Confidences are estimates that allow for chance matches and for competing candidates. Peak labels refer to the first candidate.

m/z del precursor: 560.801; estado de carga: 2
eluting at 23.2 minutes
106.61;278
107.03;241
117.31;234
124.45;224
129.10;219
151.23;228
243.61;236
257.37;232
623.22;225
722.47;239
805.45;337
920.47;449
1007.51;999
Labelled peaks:
1007.51 y9
920.47 y8
805.45 y7
129.10 y1-18
Candidate: ISDMAEIITK
Posterior probability: 0.90
Formula: C48H85N11O17S
Monoisotopic mass: 1119.5846 Da
Explained intensity: 48%
Bonds covered: 3 of 9
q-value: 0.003
Taxon: Eubacterium maltosivorans
Residues the ladder does not order: M4-K10

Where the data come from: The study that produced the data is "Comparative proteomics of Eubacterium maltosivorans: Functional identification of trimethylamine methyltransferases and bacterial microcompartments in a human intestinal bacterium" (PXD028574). In terms of species, the sample is from Eubacterium maltosivorans. Conditions of this sample: material: cells; medium: basal medium with 2.5 g/L peptone and 2.5 g/L yeast extract; treatment: carnitine; dose: 20 mM; time: late exponential phase. The digestion used trypsin. Instrument used: Orbitrap Exploris 480. Fragmentation used: HCD.